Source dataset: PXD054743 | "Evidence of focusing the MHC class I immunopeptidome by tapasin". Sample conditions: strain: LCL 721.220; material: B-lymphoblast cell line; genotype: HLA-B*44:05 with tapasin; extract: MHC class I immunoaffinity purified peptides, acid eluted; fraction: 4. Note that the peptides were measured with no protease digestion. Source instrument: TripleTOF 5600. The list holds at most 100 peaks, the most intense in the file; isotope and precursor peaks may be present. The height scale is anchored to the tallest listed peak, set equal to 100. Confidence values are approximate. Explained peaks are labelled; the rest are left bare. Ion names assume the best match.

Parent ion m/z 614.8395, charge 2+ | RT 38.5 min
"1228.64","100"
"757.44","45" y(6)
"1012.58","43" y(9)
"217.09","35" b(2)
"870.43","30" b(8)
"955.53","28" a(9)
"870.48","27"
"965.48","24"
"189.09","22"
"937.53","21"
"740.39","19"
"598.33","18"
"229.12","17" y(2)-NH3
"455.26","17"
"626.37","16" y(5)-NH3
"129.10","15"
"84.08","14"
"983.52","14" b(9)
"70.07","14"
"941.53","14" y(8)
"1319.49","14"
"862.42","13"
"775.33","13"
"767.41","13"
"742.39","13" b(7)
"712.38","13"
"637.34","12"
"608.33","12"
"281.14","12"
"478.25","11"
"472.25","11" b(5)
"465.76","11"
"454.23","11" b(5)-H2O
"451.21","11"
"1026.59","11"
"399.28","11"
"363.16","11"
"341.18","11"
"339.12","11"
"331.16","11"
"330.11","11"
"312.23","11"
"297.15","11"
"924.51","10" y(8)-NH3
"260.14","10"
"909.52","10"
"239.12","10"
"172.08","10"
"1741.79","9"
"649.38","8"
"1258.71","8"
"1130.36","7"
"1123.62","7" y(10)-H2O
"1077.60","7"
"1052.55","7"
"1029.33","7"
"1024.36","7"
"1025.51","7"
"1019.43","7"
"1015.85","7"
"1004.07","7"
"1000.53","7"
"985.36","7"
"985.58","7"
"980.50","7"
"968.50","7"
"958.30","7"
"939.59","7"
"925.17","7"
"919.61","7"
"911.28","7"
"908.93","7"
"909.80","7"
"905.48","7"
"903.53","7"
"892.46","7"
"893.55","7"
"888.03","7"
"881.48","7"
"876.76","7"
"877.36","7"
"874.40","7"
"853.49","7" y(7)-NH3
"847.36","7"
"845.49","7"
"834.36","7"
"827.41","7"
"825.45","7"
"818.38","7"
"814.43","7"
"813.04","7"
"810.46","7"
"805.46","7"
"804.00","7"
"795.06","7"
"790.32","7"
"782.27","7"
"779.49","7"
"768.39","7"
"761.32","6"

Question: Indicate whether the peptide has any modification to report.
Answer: No, none.

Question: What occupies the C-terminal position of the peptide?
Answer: Leucine or isoleucine, symbol L/I.

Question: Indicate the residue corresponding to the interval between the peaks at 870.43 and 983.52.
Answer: Here the gap is 113.09, a match for leucine or isoleucine (L/I) with its residue mass of 113.08.

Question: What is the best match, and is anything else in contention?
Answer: SEAAINRQINL [0.99]

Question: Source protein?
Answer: Ferritin heavy chain (FTH1, P02794), residues 17 to 27 (not unique: other genes encoding it, 1).

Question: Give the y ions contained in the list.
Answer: y6, y8 and y9.